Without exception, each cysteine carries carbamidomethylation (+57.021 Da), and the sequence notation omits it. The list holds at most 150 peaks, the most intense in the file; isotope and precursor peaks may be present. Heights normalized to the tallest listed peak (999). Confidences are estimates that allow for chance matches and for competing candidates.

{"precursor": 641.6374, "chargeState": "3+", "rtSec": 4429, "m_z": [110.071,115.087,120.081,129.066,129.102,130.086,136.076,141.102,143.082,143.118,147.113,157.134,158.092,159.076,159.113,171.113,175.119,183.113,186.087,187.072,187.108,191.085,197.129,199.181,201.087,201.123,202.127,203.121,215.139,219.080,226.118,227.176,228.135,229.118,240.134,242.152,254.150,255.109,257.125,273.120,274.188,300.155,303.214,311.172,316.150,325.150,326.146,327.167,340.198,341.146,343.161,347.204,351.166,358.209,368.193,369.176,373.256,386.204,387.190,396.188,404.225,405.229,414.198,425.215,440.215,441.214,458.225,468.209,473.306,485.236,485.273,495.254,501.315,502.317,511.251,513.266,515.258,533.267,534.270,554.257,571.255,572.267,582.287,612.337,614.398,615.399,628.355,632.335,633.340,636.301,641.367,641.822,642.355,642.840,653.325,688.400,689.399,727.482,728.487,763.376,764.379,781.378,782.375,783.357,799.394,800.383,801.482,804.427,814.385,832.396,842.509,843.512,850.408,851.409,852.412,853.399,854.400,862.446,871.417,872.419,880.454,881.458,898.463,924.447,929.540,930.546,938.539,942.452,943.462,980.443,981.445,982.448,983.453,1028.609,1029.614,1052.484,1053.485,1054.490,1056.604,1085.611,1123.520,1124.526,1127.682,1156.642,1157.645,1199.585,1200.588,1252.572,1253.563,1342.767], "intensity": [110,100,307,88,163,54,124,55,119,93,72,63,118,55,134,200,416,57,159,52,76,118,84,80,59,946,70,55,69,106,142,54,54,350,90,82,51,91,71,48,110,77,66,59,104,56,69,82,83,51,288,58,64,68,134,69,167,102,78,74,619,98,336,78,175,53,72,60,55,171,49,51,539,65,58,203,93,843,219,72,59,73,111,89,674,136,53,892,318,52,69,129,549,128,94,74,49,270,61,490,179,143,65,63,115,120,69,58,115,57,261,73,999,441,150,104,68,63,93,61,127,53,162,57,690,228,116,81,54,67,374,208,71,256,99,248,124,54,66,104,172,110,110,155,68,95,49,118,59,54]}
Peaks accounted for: y1 (175.119); y3 (347.204); y4 (404.225); y5 (533.267); y6 (632.335); y7 (763.376); y8 (850.408); y9 (981.445); y10 (1052.484); y11 (1123.520); y12 (1252.572); b2 (229.118); b3 (343.161); b4 (414.198); b5 (485.236); b6 (572.267); b8 (800.383); b9 (871.417); b10 (942.452); y1-NH3 (158.092); y5-H2O (515.258); y8-H2O (832.396); b3-H2O (325.150); b4-H2O (396.188); b5-NH3 (468.209); b6-H2O (554.257); b7-H2O (653.325); b8-NH3 (783.357); b9-H2O (853.399); b10-H2O (924.447); a2 (201.123); a4 (386.204); int AA-CO (115.087); int AA (143.082); int AS (159.076); int SV-CO (159.113); int NA (186.087); int EG (187.072); int SV (187.108); int MS-CO (191.085); int EA (201.087); int MS (219.080); int LN (228.135); int NAA (257.125); int VEA (300.155); int SVE (316.150); int ASVE (387.190); a2 isotope (202.127); y4 isotope (405.229); y5 isotope (534.270); y6 isotope (633.340); y7 isotope (764.379); y8 isotope (851.409); y8 2nd isotope (852.412); b9-H2O isotope (854.400); b9 isotope (872.419); b10 isotope (943.462); y9 isotope (982.448); y9 2nd isotope (983.453); y10 isotope (1053.485); y10 2nd isotope (1054.490); y11 isotope (1124.526)
Proposed peptide: DLNAASVEAAMSMVEGTAR (99%)
Molecular formula: C77H131N23O30S2 | Calculated mass: 1921.8874 Da | Error: +1.6 ppm | Explained intensity: 53% | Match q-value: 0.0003 | Residues whose order the peaks leave open: D1-L2, T17-A18

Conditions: Digest: trypsin. How were the spectra acquired? On Orbitrap Exploris 480, using HCD.